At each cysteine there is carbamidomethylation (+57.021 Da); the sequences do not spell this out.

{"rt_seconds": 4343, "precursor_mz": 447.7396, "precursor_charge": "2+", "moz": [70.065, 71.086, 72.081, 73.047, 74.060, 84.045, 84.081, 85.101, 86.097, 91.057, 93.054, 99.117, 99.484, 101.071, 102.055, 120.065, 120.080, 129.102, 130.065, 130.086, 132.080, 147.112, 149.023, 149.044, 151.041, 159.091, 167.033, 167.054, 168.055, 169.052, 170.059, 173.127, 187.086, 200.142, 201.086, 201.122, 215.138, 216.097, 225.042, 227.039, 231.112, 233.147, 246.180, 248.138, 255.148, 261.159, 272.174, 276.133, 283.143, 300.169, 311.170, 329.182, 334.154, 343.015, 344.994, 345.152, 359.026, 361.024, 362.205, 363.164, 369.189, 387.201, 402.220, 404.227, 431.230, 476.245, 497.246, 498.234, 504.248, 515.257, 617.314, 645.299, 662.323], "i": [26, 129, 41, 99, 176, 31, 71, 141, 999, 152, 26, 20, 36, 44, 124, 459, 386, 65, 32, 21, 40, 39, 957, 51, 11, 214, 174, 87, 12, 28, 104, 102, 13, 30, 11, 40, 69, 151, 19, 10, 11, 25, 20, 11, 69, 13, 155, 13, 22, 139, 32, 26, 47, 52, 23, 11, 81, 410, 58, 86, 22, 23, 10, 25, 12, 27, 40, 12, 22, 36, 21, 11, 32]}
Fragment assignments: 74.060 (imm(T)) | 84.045 (imm(Q-NH3)) | 86.097 (imm(L/I)) | 101.071 (imm(Q)) | 102.055 (y1-H2O) | 120.065 (y1) | 120.080 (imm(F)) | 159.091 (imm(W)) | 173.127 (internal-LS-CO) | 201.122 (internal-LS) | 215.138 (y2-H2O) | 216.097 (internal-SQ) | 233.147 (y2) | 248.138 (internal-QF-CO) | 261.159 (internal-FL) | 272.174 (a2) | 276.133 (internal-QF) | 300.169 (b2) | 311.170 (internal-LSQ-H2O) | 329.182 (internal-LSQ) | 345.152 (internal-SQF-H2O) | 362.205 (y3-H2O) | 363.164 (internal-SQF) | 369.189 (b3-H2O) | 387.201 (b3) | 476.245 (internal-LSQF) | 497.246 (b4-H2O) | 498.234 (b4-NH3) | 515.257 (b4) | 645.299 (b5-NH3) | 662.323 (b5)
Top hit: WLSQFLT (confidence 99%)
Modifications: none
Formula: C44H63N9O11
Theoretical neutral mass: 893.4647 Da
Matched intensity: 52%
Cleavages seen: 5 of 6
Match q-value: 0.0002
Protein: Uncharacterized protein (Sar1a, B7FXX2)
Species: Phaeodactylum tricornutum
Neutral mass: 893.465 Da

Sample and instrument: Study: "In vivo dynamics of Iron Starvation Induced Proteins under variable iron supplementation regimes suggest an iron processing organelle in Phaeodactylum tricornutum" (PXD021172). Sample origin: Phaeodactylum tricornutum. Conditions of this sample: material: cells. The digest was prepared with trypsin. Spectra were acquired on Q Exactive Plus.